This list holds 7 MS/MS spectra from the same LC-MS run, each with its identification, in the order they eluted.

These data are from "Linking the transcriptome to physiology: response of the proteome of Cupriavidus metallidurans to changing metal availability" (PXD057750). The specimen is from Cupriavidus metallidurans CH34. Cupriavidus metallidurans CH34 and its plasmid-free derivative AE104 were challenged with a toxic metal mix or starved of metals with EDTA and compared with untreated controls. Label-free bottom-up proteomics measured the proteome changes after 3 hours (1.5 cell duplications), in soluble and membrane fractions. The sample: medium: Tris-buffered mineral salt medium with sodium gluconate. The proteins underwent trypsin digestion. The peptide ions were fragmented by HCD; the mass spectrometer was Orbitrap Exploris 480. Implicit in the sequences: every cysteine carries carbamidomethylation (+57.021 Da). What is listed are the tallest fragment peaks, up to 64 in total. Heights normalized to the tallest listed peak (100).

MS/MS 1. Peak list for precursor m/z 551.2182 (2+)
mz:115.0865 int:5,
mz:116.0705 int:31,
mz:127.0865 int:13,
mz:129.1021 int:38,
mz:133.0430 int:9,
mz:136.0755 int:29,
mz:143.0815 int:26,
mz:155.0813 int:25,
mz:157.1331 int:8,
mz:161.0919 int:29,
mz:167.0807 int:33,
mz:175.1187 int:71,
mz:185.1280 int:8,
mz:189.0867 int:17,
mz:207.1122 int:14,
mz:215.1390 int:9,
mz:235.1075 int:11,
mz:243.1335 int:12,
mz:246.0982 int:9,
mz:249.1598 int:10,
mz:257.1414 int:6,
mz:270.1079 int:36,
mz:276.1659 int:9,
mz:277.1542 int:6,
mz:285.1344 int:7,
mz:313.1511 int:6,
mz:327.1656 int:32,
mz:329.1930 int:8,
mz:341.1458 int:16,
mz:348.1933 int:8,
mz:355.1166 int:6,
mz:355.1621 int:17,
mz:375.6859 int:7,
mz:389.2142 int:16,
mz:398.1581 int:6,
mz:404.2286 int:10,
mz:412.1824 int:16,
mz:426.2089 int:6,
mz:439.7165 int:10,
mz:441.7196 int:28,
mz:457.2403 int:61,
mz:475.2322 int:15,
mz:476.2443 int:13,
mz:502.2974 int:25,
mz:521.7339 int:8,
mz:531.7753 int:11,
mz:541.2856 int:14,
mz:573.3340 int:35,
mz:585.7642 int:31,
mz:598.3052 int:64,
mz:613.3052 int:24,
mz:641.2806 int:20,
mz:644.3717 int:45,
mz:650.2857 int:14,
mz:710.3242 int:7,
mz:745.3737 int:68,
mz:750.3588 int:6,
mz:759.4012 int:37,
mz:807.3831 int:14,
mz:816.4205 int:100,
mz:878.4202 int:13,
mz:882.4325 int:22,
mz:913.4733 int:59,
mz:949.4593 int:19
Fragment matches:
175.1187 y1 +R
710.3242 y5
136.0755 imm Y
Peptide candidates: {"M[+15.9949]EDGYWER": "90%"}
Precursor mass error: -1.3 ppm
Bond coverage: 2 of 7
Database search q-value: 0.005

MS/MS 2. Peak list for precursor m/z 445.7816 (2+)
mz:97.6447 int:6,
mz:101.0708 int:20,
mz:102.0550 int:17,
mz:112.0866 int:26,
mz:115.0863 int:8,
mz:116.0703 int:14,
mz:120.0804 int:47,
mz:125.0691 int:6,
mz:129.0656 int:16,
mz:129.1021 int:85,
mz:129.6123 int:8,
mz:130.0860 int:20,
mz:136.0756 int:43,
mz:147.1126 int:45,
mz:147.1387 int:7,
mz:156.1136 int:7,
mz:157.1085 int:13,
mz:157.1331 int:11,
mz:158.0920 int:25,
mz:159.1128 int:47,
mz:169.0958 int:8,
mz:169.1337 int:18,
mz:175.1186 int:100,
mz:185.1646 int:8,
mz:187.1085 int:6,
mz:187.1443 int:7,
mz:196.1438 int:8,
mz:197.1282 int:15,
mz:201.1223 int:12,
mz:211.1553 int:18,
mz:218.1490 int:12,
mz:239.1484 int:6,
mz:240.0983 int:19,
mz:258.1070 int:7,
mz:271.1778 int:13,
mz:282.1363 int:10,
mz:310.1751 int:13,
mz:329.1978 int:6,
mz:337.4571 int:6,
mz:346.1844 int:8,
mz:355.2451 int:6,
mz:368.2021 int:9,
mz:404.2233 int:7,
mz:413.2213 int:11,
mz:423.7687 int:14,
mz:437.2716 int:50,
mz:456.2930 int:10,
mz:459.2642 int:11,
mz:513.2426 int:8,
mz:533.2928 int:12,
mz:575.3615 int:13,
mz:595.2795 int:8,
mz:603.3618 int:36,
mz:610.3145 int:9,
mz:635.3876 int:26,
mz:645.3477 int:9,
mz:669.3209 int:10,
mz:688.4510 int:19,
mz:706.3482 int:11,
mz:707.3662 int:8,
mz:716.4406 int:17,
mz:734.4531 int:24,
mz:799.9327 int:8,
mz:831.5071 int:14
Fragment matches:
175.1186 y1 +R
635.3876 y5
734.4531 y6 +V
355.2451 b3 +RVV
456.2930 b4 +T
603.3618 b5 +F
716.4406 b6 +L
157.1085 y1-H2O
158.0920 y1-NH3
271.1778 y2-NH3
239.1484 b2-NH3
688.4510 a6
437.2716 prec-NH3++
112.0866 imm R-NH3
120.0804 imm F
Peptide candidates: {"RVVTFLR": "99%"}
Precursor mass error: -1.3 ppm
Bond coverage: 6 of 6
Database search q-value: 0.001

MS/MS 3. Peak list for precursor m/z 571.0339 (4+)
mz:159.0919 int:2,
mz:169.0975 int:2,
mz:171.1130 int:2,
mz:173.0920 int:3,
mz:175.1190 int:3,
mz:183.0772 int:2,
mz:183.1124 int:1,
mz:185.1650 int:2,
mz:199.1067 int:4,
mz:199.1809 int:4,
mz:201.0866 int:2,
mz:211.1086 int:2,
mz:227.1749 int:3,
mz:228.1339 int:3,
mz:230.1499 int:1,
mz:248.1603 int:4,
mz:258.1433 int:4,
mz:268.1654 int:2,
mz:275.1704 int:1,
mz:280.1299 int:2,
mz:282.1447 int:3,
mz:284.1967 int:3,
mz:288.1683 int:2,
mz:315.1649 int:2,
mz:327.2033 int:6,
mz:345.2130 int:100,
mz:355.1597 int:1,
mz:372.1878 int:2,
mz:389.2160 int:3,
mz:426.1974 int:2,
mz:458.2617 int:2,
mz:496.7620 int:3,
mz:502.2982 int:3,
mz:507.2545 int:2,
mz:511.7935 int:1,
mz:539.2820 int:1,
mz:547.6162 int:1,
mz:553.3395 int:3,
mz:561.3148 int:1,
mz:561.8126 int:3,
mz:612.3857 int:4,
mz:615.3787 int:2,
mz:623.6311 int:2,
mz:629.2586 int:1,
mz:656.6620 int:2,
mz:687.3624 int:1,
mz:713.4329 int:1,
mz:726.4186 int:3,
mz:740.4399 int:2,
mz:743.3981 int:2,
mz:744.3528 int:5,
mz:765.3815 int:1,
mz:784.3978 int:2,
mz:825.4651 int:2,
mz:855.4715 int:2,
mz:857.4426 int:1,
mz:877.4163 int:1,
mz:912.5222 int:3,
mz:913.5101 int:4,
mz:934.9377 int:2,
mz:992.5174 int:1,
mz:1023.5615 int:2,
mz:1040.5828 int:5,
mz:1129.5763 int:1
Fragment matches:
175.1190 y1 +R
612.3857 y6
740.4399 y7 +Q
855.4715 y8 +D
992.5174 y9 +H
496.7620 y9++
1129.5763 y10 +H
687.3624 y12++ +ML
784.3978 y14++ +GH
877.4163 y16++ +DA
934.9377 y17++ +D
623.6311 y17+++
656.6620 y18+++ +V
201.0866 b2 +EA
183.0772 b2-H2O
173.0920 a2
Peptide candidates: {"EAIVDDAGHMLHHDQPAVVAR": "90%"}
Precursor mass error: -0.2 ppm
Bond coverage: 12 of 20
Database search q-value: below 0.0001

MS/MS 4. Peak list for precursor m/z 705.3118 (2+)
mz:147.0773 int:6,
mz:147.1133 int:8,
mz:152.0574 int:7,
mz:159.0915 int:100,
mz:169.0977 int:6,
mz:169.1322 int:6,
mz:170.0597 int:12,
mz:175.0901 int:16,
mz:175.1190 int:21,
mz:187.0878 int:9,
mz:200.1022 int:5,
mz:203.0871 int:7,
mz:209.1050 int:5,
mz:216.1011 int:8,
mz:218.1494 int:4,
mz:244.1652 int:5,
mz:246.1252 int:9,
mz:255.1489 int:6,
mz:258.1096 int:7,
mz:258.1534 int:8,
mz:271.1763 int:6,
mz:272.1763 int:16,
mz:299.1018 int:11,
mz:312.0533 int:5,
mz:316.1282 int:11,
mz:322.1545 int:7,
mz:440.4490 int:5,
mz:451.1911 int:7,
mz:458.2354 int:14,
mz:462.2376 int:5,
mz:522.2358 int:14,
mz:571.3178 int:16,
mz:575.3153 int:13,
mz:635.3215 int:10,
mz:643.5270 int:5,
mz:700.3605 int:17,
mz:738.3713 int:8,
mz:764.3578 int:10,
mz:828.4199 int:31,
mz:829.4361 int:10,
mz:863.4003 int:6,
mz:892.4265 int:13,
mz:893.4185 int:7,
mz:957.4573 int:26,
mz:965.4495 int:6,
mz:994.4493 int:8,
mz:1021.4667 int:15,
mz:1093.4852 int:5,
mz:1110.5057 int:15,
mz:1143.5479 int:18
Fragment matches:
175.1190 y1 +R
322.1545 y2 +M[+15.9949]
451.1911 y3 +E
522.2358 y4 +A
635.3215 y5 +L
764.3578 y6 +E
892.4265 y7 +Q
1021.4667 y8 +E
203.0871 b2 +AM
458.2354 y4-CH4SO
571.3178 y5-CH4SO
700.3605 y6-CH4SO
828.4199 y7-CH4SO
1143.5479 y9-CH4SO
175.0901 a2
159.0915 imm W
Peptide candidates: {"AMWEQELAEM[+15.9949]R": "99%"}
Precursor mass error: -1.8 ppm
Bond coverage: 9 of 10
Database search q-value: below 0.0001

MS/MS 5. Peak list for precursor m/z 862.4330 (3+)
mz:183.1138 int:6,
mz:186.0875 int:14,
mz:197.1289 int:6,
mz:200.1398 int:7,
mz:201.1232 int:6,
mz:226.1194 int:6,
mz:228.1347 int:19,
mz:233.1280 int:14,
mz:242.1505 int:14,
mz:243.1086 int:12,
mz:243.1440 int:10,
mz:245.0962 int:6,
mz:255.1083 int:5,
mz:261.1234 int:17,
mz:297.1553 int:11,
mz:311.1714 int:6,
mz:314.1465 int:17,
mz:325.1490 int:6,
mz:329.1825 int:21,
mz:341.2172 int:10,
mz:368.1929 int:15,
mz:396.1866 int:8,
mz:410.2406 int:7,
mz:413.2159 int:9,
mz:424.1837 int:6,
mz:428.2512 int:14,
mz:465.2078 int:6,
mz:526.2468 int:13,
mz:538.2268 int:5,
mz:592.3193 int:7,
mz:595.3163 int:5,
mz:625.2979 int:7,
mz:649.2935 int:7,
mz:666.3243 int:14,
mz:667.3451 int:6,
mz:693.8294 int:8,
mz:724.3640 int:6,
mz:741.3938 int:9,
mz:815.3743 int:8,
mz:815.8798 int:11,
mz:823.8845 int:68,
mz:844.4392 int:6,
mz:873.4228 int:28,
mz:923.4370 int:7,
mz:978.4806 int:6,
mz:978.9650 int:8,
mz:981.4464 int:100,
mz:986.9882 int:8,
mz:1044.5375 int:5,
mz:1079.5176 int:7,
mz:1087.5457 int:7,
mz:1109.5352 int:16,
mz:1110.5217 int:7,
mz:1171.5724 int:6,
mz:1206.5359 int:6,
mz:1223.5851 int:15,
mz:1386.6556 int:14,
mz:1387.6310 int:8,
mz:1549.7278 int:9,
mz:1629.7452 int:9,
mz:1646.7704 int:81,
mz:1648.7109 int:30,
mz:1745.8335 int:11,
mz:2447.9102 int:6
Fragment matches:
526.2468 y4
981.4464 y8
1109.5352 y9 +K
1223.5851 y10 +N
1386.6556 y11 +Y
693.8294 y11++
1549.7278 y12 +Y
1646.7704 y13 +P
823.8845 y13++
1745.8335 y14 +V
873.4228 y14++
986.9882 y16++ +QV
228.1347 b3 +VGA
413.2159 b5 +NA
741.3938 b8 +SLQ
1629.7452 y13-NH3
815.3743 y13-NH3++
978.4806 y16-NH3++
325.1490 b4-NH3
396.1866 b5-NH3
595.3163 b7-H2O
724.3640 b8-NH3
200.1398 a3
183.1138 internal SL-H2O
186.0875 internal AN
197.1289 internal VP
201.1232 internal SL
233.1280 internal PY-CO
242.1505 internal LQ
243.1086 internal GAN
243.1440 internal NK
261.1234 internal PY
311.1714 internal SLQ-H2O
314.1465 internal GANA
329.1825 internal SLQ
341.2172 internal LQV
428.2512 internal SLQV
666.3243 internal PYYNK
815.8798 y13-NH3++ isotope
Peptide candidates: {"VGANASLQVVPYYNKPTQEGMYR": "99%"}
Precursor mass error: +1.1 ppm
Bond coverage: 12 of 22
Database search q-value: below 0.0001

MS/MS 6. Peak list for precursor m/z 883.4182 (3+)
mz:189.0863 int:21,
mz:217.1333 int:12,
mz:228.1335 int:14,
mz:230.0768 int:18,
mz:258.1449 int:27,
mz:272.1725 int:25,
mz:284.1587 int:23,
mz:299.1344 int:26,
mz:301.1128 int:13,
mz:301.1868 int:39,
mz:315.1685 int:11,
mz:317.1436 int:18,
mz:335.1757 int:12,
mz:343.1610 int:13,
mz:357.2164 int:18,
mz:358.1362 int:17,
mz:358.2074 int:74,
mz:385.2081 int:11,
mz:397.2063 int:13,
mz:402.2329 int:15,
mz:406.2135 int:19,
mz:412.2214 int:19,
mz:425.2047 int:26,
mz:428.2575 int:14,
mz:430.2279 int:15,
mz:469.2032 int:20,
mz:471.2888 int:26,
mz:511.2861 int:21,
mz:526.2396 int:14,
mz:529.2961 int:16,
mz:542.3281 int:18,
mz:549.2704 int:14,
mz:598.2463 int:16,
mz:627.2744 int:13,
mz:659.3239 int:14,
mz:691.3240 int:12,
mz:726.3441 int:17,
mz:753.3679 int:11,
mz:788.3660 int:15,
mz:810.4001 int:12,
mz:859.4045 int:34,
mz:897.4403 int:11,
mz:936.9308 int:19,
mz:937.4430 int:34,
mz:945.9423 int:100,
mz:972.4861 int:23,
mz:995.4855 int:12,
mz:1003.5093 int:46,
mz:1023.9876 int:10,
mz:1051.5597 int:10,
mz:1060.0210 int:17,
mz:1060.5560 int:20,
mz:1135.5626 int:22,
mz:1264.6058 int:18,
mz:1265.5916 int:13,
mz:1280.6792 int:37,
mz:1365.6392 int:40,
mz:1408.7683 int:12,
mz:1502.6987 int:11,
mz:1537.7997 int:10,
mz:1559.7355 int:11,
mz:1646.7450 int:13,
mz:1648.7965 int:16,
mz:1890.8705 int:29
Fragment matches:
272.1725 y2 +PR
428.2575 y4 +GV
659.3239 y6 +CA
788.3660 y7 +E
859.4045 y8 +A
972.4861 y9 +L
1135.5626 y10 +Y
1264.6058 y11 +E
1365.6392 y12 +T
1502.6987 y13 +H
1559.7355 y14 +G
1646.7450 y15 +S
1890.8705 y17 +PF
945.9423 y17++
995.4855 y18++ +V
1023.9876 y19++ +G
189.0863 b2 +ST
936.9308 y17-H2O++
937.4430 y17-NH3++
284.1587 b3-H2O
1265.5916 b13-H2O
228.1335 internal AGV
301.1128 internal NDA
343.1610 internal IND
358.1362 internal NDAG
526.2396 internal PFSGH
Peptide candidates: {"STINDAGVPFSGHTEYLAECAGVPR": "99%"}
Precursor mass error: -0.3 ppm
Bond coverage: 16 of 24
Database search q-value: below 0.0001

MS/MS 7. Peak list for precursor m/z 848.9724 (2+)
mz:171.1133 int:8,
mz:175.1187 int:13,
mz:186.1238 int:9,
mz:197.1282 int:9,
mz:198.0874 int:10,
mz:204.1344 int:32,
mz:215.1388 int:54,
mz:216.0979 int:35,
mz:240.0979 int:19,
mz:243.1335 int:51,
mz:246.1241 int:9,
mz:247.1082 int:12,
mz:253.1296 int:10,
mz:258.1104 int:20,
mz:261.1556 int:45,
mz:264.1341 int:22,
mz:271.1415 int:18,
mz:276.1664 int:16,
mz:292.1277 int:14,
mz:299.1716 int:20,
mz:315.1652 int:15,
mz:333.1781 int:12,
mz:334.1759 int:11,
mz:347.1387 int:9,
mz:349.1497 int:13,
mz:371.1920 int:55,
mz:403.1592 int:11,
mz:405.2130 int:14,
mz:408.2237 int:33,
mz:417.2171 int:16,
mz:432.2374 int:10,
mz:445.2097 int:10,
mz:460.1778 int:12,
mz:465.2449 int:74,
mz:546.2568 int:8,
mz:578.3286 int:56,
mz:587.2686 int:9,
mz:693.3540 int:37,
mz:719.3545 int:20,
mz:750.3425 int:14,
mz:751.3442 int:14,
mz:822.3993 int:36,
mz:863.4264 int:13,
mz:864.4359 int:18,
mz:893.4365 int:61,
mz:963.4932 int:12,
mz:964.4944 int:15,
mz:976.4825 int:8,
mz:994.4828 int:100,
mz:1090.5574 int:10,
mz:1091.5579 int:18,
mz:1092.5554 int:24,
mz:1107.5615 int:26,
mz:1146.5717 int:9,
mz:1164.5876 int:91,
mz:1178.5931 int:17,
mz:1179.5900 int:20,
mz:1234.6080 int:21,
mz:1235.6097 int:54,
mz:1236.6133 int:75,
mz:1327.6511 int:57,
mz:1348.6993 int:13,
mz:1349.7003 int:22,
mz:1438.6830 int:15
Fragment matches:
204.1344 y2 +GK
333.1781 y3 +E
171.1133 b2 +LG
299.1716 b3 +Q
186.1238 y2-H2O
315.1652 y3-H2O
Peptide candidates: {"LGQLAGNHFLTIVEGK": "90%"}
Precursor mass error: -0.3 ppm
Bond coverage: 4 of 15
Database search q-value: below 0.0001
Probably mixed in: IEQYGLTAEDLGFGGK, 2+, precursor 849.42. Ions: b2 243.1335, y3 261.1556, b3 371.1920, y4 408.2237, y5 465.2449, y6 578.3286, y7 693.3540, y8 822.3993, y9 893.4365, y10 994.4828, y11 1107.5615, y12 1164.5876, y13 1327.6511